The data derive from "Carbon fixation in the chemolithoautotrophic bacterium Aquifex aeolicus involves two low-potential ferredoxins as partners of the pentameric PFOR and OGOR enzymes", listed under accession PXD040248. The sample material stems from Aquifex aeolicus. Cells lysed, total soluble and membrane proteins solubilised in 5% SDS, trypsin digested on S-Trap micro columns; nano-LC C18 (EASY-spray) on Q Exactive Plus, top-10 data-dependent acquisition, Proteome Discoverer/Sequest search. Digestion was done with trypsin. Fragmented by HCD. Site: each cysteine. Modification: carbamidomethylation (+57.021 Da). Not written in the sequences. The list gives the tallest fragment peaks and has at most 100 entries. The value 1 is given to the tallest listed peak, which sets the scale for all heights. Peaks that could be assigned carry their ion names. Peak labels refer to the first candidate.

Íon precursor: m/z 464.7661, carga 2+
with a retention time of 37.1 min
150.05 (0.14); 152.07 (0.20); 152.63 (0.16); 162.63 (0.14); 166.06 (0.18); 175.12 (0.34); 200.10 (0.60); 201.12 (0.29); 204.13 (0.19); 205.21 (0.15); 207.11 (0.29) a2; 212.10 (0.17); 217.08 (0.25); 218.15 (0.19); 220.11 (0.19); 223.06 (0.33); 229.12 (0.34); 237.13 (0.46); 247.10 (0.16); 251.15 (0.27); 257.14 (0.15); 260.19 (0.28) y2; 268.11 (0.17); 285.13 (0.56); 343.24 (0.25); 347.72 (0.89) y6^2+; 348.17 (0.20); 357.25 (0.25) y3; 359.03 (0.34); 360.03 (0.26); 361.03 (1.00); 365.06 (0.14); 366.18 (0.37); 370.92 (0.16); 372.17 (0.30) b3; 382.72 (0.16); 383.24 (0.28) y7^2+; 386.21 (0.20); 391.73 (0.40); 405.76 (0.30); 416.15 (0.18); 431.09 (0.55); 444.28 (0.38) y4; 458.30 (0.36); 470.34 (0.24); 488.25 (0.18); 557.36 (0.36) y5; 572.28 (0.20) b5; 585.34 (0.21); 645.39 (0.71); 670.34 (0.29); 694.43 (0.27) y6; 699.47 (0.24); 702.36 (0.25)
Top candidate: YAHISPLK
Reliability: 99%
Next best: none
Calculated monoisotopic mass: 927.5178 Da; Share of listed intensity explained: 22%; Bond coverage: 6 of 7; Source protein: Large ribosomal subunit protein uL22 (rplV, O66436); Residues whose order the peaks leave open: L7-K8